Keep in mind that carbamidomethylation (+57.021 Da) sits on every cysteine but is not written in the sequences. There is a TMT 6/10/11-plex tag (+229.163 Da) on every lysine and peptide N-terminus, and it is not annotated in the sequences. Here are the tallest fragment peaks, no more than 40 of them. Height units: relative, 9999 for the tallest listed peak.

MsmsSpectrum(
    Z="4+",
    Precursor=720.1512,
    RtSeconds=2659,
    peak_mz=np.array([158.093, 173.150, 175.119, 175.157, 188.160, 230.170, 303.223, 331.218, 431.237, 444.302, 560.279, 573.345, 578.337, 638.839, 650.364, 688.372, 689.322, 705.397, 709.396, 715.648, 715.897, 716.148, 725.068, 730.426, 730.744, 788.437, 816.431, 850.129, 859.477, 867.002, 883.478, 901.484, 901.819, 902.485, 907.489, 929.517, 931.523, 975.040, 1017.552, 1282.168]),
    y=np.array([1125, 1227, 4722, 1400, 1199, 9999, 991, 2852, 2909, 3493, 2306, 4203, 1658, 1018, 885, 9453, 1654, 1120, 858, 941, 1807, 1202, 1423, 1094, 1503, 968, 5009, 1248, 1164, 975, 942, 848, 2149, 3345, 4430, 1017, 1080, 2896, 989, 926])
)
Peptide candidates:
1. TLEDQLSEVKTKEEEQQR	99%
Chemical formula: C114[13C]12H212N29[15N]3O43; Share of listed intensity explained: 74%; Cleavages seen: 13 of 17; Protein: Myosin-4 (Myh4, Q5SX39); Protein's organism: Mus musculus; Measured neutral mass: 2876.576 Da
Matched peaks:
230.170 tag ion
688.372 b4
816.431 b5
175.119 y1
573.345 b3
444.302 b2
431.237 y3
975.040 y12^2
331.218 b1
560.279 y4
715.897 precursor-NH3^4
578.337 y10^3
689.322 y5
730.744 y14^3
716.148 precursor-NH3^4 13C
158.093 y1-NH3
730.426 b13^3
931.523 y11^2
638.839 y8^2
929.517 b6
303.223 a1
867.002 y10^2
788.437 a5
715.648 precursor-H2O^4
650.364 y12^3

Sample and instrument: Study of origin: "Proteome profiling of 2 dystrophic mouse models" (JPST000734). In terms of species, the sample is from Mus musculus. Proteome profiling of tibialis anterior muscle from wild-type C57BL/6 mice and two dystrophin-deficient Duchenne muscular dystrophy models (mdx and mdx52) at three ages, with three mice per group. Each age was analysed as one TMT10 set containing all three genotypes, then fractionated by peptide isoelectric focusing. The sample: strain: C57BL/6 background; material: tibialis anterior muscle; health: mixed: healthy and Duchenne muscular dystrophy models; time: 16 weeks of age; multiplexed genotypes: wild type, mdx, mdx52 (3 mice each); fraction: IEF fraction 44. Protein cleavage by trypsin. Fragment spectra were generated by HCD and measured on Q Exactive.